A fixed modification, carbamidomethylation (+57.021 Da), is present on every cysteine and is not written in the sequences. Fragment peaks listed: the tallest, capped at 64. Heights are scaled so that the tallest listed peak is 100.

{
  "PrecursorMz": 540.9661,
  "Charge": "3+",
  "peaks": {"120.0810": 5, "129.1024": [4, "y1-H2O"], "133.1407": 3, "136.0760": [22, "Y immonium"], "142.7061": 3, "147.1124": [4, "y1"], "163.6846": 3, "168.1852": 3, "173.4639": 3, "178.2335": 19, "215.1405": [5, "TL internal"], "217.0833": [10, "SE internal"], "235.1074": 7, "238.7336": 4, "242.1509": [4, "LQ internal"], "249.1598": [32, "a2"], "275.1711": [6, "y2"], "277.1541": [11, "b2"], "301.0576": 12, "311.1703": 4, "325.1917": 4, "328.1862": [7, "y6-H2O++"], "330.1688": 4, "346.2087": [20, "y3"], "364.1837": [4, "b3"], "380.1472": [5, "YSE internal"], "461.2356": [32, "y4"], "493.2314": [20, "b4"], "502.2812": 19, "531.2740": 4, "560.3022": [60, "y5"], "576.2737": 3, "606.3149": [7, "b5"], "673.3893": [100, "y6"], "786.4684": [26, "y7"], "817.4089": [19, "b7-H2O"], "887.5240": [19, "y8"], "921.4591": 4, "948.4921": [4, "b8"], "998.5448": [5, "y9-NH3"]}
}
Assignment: IYSELQTLLVDAQK - 99%
Modifications: none | Monoisotopic mass: 1619.8770 Da | Mass error: -0.3 ppm | Backbone bonds with an ion: 12 of 13 | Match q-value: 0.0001 | Source protein: Phosphatidylinositol N-acetylglucosaminyltransferase subunit H-like (LOC113499112, A0A7E5W4V3) | Protein positions: 186-199 | Precursor neutral mass: 1619.876 Da | Order not shown by the fragments: I1-Y2

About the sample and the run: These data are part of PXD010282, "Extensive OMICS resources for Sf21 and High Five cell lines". Organisms in this study: Spodoptera frugiperda and Trichoplusia ni. The sample: strain: High Five; material: cells; extract: tryptic peptides, high pH reversed-phase prefractionated; method: MaxQuant Andromeda peak list, HCD FTMS. Protease for the digest: trypsin. Where isotope peaks gave a fragment's charge, it was converted to its singly charged m/z.